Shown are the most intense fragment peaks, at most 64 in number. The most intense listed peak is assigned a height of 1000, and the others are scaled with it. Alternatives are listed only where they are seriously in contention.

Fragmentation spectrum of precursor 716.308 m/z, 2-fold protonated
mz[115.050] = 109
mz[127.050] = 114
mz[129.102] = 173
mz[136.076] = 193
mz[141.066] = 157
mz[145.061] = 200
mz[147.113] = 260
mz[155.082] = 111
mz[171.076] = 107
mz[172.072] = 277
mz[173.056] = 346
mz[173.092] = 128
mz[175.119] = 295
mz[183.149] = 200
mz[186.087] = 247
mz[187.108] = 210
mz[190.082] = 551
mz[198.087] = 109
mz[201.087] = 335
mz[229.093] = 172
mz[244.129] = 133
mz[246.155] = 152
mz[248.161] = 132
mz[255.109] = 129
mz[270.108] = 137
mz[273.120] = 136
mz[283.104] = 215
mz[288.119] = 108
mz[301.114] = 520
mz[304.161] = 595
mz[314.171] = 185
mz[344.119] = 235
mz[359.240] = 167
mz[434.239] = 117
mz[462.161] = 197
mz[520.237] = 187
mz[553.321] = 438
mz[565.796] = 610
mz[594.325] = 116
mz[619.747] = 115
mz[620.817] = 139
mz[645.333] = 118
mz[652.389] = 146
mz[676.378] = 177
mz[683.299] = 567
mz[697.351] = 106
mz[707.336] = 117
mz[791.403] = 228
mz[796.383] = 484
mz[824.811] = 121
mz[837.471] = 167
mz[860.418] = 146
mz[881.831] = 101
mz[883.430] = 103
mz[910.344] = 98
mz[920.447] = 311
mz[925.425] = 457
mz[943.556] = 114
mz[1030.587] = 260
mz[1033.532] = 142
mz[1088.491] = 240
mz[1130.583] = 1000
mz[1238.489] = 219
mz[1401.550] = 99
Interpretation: GGNDYEIYTDER [firm]
Formula: C60H86N16O25 | Calculated mass: 1430.5950 Da | Intensity explained: 24% | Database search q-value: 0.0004 | Taxon: Phaffia rhodozyma | Observed mass: 1430.601 Da | Residues the ladder does not order: T9-D10
Marked peaks: 304.161: y2; 683.299: y5; 796.383: y6; 925.425: y7; 175.119: y1; 1088.491: y8; 344.119: b4; 136.076: Imm-Y; 520.237: y4; 229.093: b3; 115.050: b2

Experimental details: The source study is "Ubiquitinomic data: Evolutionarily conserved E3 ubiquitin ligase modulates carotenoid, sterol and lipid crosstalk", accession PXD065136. The sample was sourced from Phaffia rhodozyma. Conditions of this sample: strain: CBS 6938; material: cells; time: 12 h culture; extract: K-ε-GG ubiquitin remnant peptide enrichment. Proteins were cut into peptides with trypsin. Precursors were fragmented using HCD; instrument: Q Exactive HF-X.